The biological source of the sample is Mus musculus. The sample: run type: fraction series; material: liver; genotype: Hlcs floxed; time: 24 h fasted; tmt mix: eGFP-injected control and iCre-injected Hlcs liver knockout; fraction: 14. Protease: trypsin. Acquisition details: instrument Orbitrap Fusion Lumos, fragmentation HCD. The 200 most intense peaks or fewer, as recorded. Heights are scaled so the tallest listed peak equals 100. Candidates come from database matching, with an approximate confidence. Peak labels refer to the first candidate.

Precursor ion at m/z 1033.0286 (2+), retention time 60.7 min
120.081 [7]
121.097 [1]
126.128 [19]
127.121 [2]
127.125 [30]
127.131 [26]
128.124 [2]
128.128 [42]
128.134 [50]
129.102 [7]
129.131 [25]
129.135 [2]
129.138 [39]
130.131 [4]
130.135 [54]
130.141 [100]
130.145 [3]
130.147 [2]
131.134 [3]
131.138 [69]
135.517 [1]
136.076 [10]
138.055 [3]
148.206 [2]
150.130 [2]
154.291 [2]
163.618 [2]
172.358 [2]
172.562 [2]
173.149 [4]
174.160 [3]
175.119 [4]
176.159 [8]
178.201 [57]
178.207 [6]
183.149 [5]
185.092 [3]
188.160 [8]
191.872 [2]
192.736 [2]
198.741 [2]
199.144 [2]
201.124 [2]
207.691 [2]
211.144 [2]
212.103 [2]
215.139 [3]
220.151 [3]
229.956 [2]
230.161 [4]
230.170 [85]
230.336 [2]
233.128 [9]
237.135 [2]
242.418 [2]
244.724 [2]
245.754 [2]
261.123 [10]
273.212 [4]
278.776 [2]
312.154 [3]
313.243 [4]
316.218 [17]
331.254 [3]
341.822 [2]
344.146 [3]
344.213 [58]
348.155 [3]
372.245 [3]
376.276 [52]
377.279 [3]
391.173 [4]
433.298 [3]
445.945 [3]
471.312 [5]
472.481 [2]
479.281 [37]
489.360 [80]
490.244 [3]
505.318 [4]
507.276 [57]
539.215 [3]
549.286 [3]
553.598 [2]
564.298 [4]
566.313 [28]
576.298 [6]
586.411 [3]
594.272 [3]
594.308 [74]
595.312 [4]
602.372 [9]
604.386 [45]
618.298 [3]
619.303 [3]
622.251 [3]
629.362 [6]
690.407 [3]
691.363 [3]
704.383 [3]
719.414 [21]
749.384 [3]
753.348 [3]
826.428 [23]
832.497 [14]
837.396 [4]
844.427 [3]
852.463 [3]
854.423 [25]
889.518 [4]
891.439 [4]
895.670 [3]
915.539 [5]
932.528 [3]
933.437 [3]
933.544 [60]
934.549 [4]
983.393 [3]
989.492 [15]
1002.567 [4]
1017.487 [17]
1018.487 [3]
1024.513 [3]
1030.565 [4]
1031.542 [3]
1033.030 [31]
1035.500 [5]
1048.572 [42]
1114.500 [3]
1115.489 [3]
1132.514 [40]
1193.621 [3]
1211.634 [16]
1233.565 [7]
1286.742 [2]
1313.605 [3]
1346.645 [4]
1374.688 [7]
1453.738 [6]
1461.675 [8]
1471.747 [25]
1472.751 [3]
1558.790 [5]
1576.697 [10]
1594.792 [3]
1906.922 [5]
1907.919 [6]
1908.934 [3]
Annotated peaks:
376.276	y1
489.360	y2
604.386	y3
719.414	y4
832.497	y5
933.544	y6
1048.572	y7
1211.634	y8
1374.688	y9
1471.747	y10
1558.790	y11
344.213	b1
507.276	b2
594.308	b3
691.363	b4
854.423	b5
1017.487	b6
1132.514	b7
1233.565	b8
1346.645	b9
1461.675	b10
1576.697	b11
915.539	y6-H2O
1030.565	y7-H2O
1193.621	y8-H2O
1453.738	y10-H2O
576.298	b3-H2O
837.396	b5-NH3
1114.500	b7-H2O
1115.489	b7-NH3
316.218	a1
479.281	a2
566.313	a3
826.428	a5
989.492	a6
1024.513	p-NH3(2+)
1033.030	p(2+)
185.092	internal-SP
215.139	internal-TI
233.128	internal-PY-CO
261.123	internal-PY
344.146	internal-IDD
348.155	internal-YSP
539.215	internal-PYYN(deam)
753.348	internal-PYYN(deam)TI
136.076	imm(Y)
230.170	intact tag
126.128	tag reporter
127.121	tag reporter
127.125	tag reporter
127.131	tag reporter
128.124	tag reporter
128.128	tag reporter
128.134	tag reporter
129.131	tag reporter
129.135	tag reporter
129.138	tag reporter
130.131	tag reporter
130.135	tag reporter
130.141	tag reporter
130.145	tag reporter
130.147	tag reporter
131.134	tag reporter
131.138	tag reporter
377.279	y1 M+1
595.312	b3 M+1
934.549	y6 M+1
1018.487	b6 M+1
1472.751	y10 M+1
Peptide: (tmt)-NYSPYYN(deam)TIDDLK(tmt) [almost certain, 99%]
Protein match: Keratin, type I cytoskeletal 9 (KRT9, P35527) | Location: 200-212 | Protein's organism: Homo sapiens | Measured neutral mass: 2064.043 Da | Residues whose order the peaks leave open: none